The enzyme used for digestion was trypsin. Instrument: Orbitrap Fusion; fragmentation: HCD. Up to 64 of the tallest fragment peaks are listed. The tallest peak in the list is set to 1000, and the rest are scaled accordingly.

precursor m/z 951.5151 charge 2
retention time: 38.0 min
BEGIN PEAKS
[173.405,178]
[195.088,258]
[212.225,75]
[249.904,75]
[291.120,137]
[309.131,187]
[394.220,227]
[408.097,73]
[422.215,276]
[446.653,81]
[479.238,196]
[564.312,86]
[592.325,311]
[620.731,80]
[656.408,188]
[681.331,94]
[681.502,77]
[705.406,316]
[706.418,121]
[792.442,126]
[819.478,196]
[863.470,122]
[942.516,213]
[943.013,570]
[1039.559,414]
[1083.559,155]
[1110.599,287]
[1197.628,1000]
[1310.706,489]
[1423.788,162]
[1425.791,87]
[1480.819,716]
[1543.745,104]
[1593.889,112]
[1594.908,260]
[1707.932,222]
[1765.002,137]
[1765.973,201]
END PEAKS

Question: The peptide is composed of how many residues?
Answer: 18 residues in total.

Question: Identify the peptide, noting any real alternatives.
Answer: HGNIGLISAGYYPILSAR
Assignment confidence: confident

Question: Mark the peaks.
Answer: 195.088 -> b2; 291.120 -> b3-H2O; 309.131 -> b3; 394.220 -> a4; 422.215 -> b4; 479.238 -> b5; 592.325 -> b6; 656.408 -> y6; 705.406 -> b7; 792.442 -> b8; 819.478 -> y7; 863.470 -> b9; 942.516 -> parent-H2O++; 943.013 -> parent-NH3++; 1039.559 -> y9; 1083.559 -> b11; 1110.599 -> y10; 1197.628 -> y11; 1310.706 -> y12; 1423.788 -> y13; 1480.819 -> y14; 1593.889 -> y15; 1707.932 -> y16

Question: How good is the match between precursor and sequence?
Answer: That is an error of -0.1 ppm, since the calculated m/z is 951.5152.